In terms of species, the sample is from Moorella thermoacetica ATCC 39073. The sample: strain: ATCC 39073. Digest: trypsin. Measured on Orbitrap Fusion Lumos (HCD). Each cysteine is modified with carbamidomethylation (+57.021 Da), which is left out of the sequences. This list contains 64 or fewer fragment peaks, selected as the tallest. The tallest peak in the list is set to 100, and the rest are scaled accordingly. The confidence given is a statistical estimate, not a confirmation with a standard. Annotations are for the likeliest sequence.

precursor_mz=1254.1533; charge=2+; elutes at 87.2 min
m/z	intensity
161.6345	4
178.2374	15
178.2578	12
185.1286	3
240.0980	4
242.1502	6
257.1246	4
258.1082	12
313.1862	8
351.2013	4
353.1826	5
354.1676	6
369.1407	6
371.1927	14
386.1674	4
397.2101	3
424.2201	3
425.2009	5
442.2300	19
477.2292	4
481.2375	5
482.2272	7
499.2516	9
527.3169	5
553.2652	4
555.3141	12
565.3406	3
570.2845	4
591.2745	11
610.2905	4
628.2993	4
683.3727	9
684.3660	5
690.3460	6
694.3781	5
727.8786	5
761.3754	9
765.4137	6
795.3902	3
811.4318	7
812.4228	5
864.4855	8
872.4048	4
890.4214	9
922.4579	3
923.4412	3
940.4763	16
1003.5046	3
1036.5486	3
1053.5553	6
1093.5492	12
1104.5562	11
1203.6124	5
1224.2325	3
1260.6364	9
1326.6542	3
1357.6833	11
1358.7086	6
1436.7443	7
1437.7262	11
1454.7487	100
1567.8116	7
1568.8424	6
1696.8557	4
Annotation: 1454.7487 -> y14, 442.2300 -> b4, 940.4763 -> b8, 371.1927 -> int LQE, 258.1082 -> int QE, 555.3141 -> b5, 1104.5562 -> y10, 1437.7262 -> y14-NH3, 1357.6833 -> y13, 591.2745 -> y5, 890.4214 -> y8, 761.3754 -> y7, 1260.6364 -> y12, 683.3727 -> b6, 499.2516 -> int QELQ, 313.1862 -> b3, 1436.7443 -> y14-H2O, 1567.8116 -> y15, 811.4318 -> b7, 1053.5553 -> b9, 242.1502 -> int LQ, 690.3460 -> y6, 727.8786 -> y14 2+, 527.3169 -> a5, 353.1826 -> int LQE-H2O, 1203.6124 -> y11, 425.2009 -> b4-NH3, 257.1246 -> int QQ, 240.0980 -> int QE-H2O, 872.4048 -> y8-H2O, 386.1674 -> int QQE, 351.2013 -> int PPGV, 477.2292 -> y4, 1696.8557 -> y16, 185.1286 -> b2, 424.2201 -> b4-H2O, 922.4579 -> b8-H2O, 923.4412 -> b8-NH3, 1003.5046 -> y9
Assignment: ALQELQQELPPGVTIEAVNDQSK (very high)
Mods: none
Formula: C108H179N29O39
Mass error: +0.2 ppm
Cleavages seen: 18 of 22
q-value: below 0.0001
Precursor neutral mass: 2506.292 Da